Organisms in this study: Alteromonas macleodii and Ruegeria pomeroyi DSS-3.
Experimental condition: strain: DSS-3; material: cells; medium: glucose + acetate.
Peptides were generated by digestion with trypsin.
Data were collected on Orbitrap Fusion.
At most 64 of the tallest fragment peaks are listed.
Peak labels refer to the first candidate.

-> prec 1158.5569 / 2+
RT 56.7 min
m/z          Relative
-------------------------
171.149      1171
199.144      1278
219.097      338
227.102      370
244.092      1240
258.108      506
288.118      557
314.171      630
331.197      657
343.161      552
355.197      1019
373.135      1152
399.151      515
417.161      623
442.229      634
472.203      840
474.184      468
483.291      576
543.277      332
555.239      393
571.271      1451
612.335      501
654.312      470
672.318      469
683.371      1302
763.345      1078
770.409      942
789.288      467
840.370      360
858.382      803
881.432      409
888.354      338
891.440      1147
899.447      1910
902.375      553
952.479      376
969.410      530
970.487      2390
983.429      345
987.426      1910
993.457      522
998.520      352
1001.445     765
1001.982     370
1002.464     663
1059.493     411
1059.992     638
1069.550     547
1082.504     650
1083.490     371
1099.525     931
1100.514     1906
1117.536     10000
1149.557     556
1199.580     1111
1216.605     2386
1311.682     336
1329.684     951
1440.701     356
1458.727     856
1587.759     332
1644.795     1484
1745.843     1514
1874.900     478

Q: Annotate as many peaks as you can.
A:
- y(10), 1117.536
- y(11), 1216.605
- b(9), 987.426
- b(10), 1100.514
- y(16), 1745.843
- y(15), 1644.795
- b(5), 571.271
- internal-PEKKEA, 683.371
- b(2), 199.144
- internal-DQ, 244.092
- a(2), 171.149
- internal-DQE, 373.135
- y(8), 891.440
- b(11), 1199.580
- y(7), 763.345
- internal-PEK, 355.197
- y(12), 1329.684
- y(10)-H2O, 1099.525
- y(13), 1458.727
- internal-VDQE, 472.203
- b(8), 858.382
- y(9)-H2O, 1002.464
- b(10)-H2O, 1082.504
- y(19)^2+ isotope, 1059.992
- b(4), 442.229
- b(3), 314.171
- y(4)-H2O, 417.161
- internal-PEKK, 483.291
- internal-ETG, 288.118
- parent-H2O^2+, 1149.557
- internal-VDQ, 343.161
- b(9)-H2O, 969.410
- y(18)-NH3^2+, 993.457
- internal-QE, 258.108
- internal-PEKKE, 612.335
- y(17), 1874.900
- b(6)-H2O, 654.312
- b(6), 672.318
- internal-DQET, 474.184
- y(19)^2+, 1059.493
- b(10)-NH3, 1083.490
- y(18)^2+, 1001.982
- internal-PE, 227.102
- b(8)-H2O, 840.370
- y(2), 219.097
- y(12)-H2O, 1311.682
- y(14), 1587.759
- a(5), 543.277

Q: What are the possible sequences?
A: VVDQETGEEIVPEKKEASEAE [0.99]

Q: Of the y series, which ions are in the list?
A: y2, y7, y8, y10, y11, y12, y13, y14, y15, y16, y17, y18 and y19.

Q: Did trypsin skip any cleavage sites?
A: 2, C-terminal to K14 and K15.